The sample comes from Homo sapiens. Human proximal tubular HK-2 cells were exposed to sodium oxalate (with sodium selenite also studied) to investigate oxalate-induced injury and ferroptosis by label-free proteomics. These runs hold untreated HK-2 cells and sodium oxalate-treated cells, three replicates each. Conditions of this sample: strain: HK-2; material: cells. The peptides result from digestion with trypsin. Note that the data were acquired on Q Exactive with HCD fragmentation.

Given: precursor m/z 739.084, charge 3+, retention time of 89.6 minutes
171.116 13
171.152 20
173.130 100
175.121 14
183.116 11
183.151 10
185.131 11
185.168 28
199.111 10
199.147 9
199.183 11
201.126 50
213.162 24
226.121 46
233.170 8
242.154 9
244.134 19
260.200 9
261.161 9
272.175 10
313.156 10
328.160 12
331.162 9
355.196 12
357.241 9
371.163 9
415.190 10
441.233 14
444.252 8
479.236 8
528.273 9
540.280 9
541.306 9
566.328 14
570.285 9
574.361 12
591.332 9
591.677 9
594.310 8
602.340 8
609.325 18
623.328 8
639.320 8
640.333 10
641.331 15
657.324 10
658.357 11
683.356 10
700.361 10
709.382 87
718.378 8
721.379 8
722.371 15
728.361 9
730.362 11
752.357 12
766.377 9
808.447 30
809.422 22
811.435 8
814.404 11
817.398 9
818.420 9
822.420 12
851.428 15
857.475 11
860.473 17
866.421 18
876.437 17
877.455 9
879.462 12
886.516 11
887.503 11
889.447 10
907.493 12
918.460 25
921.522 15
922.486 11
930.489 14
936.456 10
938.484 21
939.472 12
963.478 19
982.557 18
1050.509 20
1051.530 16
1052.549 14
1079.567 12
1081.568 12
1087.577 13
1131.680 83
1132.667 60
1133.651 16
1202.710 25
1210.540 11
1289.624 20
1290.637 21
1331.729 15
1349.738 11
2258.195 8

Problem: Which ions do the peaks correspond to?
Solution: y1+ = 175.12, y6+ = 709.38, y6++ = 355.20, y7+ = 808.45, y8+ = 921.52, y10+ = 1131.68, y10++ = 566.33, y11+ = 1202.71, y12+ = 1331.73, y16++ = 886.52, b3+ = 244.13, b5+ = 444.25, b6+ = 541.31, y5-H2O+ = 594.31, b3-H2O+ = 226.12, SPTE internal = 415.19, PTELE internal = 570.29

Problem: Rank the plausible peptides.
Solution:
* GSVISPTELEAPILVPHTAQR	0.98
Probable second peptide in the scan: FDDGAVFLAAC(+57.02)SSGDTDEVLK (3+), giving y2+ = 260.20, y8+ = 876.44, b9+ = 936.46, y9+ = 963.48, y10+ = 1050.51, y11+ = 1210.54